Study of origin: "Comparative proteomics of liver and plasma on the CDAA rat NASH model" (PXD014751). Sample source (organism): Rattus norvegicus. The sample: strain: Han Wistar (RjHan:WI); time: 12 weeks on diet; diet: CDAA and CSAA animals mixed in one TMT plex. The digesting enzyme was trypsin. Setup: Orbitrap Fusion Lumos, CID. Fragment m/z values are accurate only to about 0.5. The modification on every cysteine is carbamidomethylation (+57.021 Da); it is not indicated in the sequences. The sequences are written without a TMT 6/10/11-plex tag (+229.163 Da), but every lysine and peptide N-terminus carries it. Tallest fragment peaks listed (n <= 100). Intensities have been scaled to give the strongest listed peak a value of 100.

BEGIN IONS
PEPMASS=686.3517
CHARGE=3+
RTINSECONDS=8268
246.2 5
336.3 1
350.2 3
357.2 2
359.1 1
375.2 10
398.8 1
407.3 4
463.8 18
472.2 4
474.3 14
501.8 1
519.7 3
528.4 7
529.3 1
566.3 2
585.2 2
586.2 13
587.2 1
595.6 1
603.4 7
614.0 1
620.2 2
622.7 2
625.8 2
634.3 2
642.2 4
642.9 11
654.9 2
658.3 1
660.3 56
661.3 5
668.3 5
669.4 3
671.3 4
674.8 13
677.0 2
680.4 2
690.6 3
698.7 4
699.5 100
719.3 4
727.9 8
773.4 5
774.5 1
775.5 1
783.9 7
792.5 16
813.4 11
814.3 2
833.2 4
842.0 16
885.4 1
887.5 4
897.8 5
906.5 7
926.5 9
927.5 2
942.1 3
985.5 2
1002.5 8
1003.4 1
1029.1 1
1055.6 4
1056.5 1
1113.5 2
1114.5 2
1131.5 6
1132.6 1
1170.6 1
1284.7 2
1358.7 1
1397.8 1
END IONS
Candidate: NQNINLEN(+0.98)NLGEVEAR - highly likely, 95%
PTMs: deamidation on N8
Error: -2.7 ppm
Intensity explained: 75%
Cleavages seen: 13 of 15
From protein: Keratin, type I cytoskeletal 18 (Krt18, Q5BJY9)
Location: 308-323
Species: Rattus norvegicus
Order taken from the database: N1-Q2, N3-I4
Assignments: 246.2: y2; 375.2: y3; 463.8: b6²⁺; 472.2: b2; 474.3: y4; 566.3: y10²⁺; 586.2: b3 or y5-NH3; 603.4: y5; 622.7: y11²⁺; 642.2: y6-H2O; 642.9: b9²⁺; 660.3: y6; 661.3: y6 M+1; 699.5: b10²⁺ or b4; 773.4: y7; 774.5: y7 M+1; 792.5: b12²⁺; 813.4: b5; 814.3: b5 M+1; 842.0: b13²⁺; 887.5: y8; 906.5: b14²⁺; 926.5: b6; 927.5: b6 M+1; 942.1: b15²⁺; 1002.5: y9; 1003.4: y9 M+1; 1055.6: b7; 1056.5: b7 M+1; 1131.5: y10; 1132.6: y10 M+1; 1170.6: b8; 1284.7: b9; 1358.7: y12